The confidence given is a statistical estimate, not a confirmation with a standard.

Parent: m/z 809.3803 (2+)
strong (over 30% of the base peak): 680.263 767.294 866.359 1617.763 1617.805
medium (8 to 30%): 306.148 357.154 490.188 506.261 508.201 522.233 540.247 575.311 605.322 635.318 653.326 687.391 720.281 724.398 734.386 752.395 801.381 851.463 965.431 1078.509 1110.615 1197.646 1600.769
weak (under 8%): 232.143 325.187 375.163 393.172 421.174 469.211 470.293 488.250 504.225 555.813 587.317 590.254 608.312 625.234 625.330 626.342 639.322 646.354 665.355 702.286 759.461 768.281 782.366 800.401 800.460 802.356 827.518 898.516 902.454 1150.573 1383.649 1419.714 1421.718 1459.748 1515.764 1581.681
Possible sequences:
1. FSFSALVVSGDM(+15.99)EGR (very high, 99%)
Modified residues: oxidation on M12
Molecular formula: C70H108N18O24S
Theoretical neutral mass: 1616.7505 Da
Share of listed intensity explained: 41%
Cleavages seen: 7 of 14
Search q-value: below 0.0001
Taxon: Akkermansia muciniphila
Order not shown by the fragments: F1-S2, F3-S4, G10-R15
Labelled peaks: int. SFSA = 393.172, b4 = 469.211, b5-H2O = 522.233, b5 = 540.247, a6 = 625.330, b6-H2O = 635.318, b6 = 653.326, y6 = 680.263, a7 = 724.398, b7-H2O = 734.386, b7 = 752.395, y7 = 767.294, b8 = 851.463, y8 = 866.359, y9 = 965.431, y10 = 1078.509, y13 = 1383.649
Probably co-isolated: TGFDSPDPLLGTIER [z=2] - b5 = 508.201, y5 = 575.311, b7 = 720.281, y10 = 1110.615, y11 = 1197.646

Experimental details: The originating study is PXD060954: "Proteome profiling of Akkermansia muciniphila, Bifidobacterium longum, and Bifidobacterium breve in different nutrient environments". The analysed material came from Akkermansia muciniphila ATCC BAA-835. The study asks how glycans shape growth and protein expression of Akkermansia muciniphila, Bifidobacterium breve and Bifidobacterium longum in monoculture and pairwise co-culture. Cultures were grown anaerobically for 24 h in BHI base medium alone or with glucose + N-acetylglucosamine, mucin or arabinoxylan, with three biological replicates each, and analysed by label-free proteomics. Experimental condition: strain: ATCC BAA-835; treatment: monoculture; medium: BHI base medium; material: cell pellet; time: 24 h. The protease used was trypsin. MS/MS acquired on timsTOF Pro.